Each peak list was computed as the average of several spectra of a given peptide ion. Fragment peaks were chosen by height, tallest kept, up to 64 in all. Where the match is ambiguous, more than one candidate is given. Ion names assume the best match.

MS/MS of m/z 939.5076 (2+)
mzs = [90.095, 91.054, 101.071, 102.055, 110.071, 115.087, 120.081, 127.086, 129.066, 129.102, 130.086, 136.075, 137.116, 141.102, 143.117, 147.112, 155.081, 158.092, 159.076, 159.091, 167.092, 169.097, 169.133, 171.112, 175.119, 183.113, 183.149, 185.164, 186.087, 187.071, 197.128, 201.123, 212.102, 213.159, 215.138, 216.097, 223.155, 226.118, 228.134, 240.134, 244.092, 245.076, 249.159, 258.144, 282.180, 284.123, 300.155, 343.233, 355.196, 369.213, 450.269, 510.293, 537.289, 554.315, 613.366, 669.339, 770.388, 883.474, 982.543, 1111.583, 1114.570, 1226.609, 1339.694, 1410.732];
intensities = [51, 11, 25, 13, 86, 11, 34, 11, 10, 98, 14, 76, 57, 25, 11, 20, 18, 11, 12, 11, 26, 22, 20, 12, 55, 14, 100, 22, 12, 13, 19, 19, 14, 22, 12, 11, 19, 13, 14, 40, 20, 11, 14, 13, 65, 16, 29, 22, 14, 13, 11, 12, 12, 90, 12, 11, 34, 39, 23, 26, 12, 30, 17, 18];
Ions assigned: 175.119 (y1 +R), 554.315 (y4 +GHK(cam)), 669.339 (y5 +D), 770.388 (y6 +T), 883.474 (y7 +I), 982.543 (y8 +V), 1111.583 (y9 +E), 1226.609 (y10 +D), 1339.694 (y11 +L), 1410.732 (y12 +A), 258.144 (b3 +GSL), 355.196 (b4 +P), 158.092 (y1-NH3), 537.289 (y4-NH3), 240.134 (b3-H2O), 450.269 (b5-H2O), 282.180 (internal PIA), 300.155 (internal ALD), 510.293 (internal PIALD), 102.055 (Imm-E), 110.071 (Imm-H)
Interpretation: GSLPIALDEVITDGHK(cam)R (50%) / GSLPIALDEVITDGH(cam)KR (45%)
The doubt is over which residue is modified.
Taxon: Escherichia coli

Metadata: Material from Escherichia coli was analysed. The fragments were produced by HCD.